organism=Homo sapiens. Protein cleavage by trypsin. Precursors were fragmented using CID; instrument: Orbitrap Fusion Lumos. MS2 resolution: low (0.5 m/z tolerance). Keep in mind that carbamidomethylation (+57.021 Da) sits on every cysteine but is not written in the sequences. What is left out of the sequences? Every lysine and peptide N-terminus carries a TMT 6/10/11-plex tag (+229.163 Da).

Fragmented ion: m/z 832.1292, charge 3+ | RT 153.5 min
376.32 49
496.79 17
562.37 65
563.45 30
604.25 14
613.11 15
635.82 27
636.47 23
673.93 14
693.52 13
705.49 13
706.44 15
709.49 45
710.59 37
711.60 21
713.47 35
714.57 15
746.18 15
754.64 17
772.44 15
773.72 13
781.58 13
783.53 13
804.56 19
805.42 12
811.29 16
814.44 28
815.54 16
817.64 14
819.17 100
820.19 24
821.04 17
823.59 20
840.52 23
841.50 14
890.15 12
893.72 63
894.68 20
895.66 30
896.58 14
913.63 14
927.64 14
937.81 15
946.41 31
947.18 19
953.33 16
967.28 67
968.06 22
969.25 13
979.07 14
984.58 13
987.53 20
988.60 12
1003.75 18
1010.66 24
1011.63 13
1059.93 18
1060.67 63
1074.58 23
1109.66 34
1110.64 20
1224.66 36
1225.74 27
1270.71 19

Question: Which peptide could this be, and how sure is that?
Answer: EIIQPTVVDPVSFMFWK, 0.99

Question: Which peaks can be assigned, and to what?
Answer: 376.32 y1, 562.37 y2, 563.45 y2 iso1, 613.11 b9++, 635.82 y8++, 693.52 y9++, 709.49 y3, 713.47 b4, 714.57 b4 iso1, 754.64 b12++, 819.17 b13-H2O++, 840.52 y4, 841.50 y4 iso1, 893.72 b14++, 967.28 b15++, 987.53 y5, 988.60 y5 iso1, 1010.66 b7, 1011.63 b7 iso1, 1074.58 y6, 1109.66 b8, 1110.64 b8 iso1, 1224.66 b9, 1225.74 b9 iso1, 1270.71 y8

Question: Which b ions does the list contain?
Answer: b4, b7, b8, b9, b12, b14 and b15.

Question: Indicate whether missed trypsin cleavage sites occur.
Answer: Zero missed sites.

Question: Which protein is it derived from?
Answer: Methylenetetrahydrofolate reductase (NADPH) (MTHFR, P42898), residues 568 to 584.